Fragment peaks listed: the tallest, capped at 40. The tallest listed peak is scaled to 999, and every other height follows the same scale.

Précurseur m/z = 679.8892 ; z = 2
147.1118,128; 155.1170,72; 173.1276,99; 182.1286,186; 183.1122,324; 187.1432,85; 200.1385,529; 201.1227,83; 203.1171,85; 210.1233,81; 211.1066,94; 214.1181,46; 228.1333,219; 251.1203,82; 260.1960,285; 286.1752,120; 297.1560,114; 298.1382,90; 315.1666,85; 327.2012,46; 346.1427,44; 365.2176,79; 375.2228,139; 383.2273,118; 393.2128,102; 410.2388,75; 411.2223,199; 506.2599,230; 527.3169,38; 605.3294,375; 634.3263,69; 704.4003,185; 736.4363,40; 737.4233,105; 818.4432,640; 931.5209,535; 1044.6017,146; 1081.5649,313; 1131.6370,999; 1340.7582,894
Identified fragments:
ion	m/z
y(10)	1131.64
y(7)	818.44
y(8)	931.52
a(2)	200.14
y(5)	605.33
SL-H2O internal	183.11
b(10)-H2O	1081.56
y(2)	260.20
y(4)	506.26
b(2)	228.13
b(4)-NH3	411.22
y(6)	704.40
y(9)	1044.60
y(3)	375.22
y(1)	147.11
b(3)-H2O	297.16
b(7)-NH3	737.42
SL-CO internal	173.13
b(2)-NH3	211.11
b(3)-NH3	298.14
b(3)	315.17
SL internal	201.12
b(2)-H2O	210.12
b(4)-H2O	410.24
LNV internal	327.20
NV internal	214.12
VMD internal	346.14
b(7)-H2O	736.44
Best candidate: QVSLLNVVMDLK, very high, 99%
Calculated monoisotopic mass: 1357.7639 Da | Precursor error: -0.1 ppm | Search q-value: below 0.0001 | Neutral mass: 1357.764 Da

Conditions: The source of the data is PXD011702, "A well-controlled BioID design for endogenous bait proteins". The sample was taken from Homo sapiens. Recorded for this sample: strain: HCT116; material: cells; treatment: doxorubicin and biotin; dose: doxorubicin 1 µM; biotin 50 µM; time: 24 h; medium: McCoy's 5A with dialyzed FBS; extract: streptavidin enrichment of biotinylated proteins. For digestion, trypsin was used. Instrument used: Q Exactive. Peaks come from MaxQuant's processed lists, in which most multiply charged fragments are given as 1+.